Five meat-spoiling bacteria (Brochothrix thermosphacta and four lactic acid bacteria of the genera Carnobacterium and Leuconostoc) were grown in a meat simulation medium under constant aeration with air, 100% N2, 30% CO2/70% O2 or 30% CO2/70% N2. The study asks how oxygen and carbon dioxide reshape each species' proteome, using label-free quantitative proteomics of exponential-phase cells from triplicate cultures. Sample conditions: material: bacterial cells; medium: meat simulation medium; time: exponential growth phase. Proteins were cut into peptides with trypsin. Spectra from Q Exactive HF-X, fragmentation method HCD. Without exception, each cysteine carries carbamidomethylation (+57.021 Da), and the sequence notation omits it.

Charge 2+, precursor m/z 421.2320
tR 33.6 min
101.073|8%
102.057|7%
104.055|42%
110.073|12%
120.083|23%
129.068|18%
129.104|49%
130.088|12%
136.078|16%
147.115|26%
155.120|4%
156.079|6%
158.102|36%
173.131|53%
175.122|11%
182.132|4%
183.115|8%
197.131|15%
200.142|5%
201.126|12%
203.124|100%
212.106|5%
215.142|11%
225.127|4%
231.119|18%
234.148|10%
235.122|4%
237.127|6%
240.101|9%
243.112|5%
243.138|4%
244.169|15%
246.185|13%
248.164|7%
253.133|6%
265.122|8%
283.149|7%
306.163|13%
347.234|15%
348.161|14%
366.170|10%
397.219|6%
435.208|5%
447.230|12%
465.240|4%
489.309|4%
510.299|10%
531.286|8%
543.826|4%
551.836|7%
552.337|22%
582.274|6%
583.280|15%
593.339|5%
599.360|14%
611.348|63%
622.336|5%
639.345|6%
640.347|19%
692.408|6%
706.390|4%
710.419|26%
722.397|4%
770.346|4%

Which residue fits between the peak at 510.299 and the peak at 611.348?
The spacing comes out at 101.049. That corresponds to threonine (T), residue mass 101.048.

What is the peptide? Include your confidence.
MVTYTVK, fairly high

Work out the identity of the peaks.
104.055: immonium M
129.104: y1-H2O
130.088: y1-NH3
136.078: immonium Y
147.115: y1
203.124: a2
231.119: b2
246.185: y2
347.234: y3
348.161: int. TYT-H2O
366.170: int. TYT
465.240: int. VTYT
510.299: y4
593.339: y5-H2O
611.348: y5
692.408: y6-H2O
710.419: y6

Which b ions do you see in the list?
b2.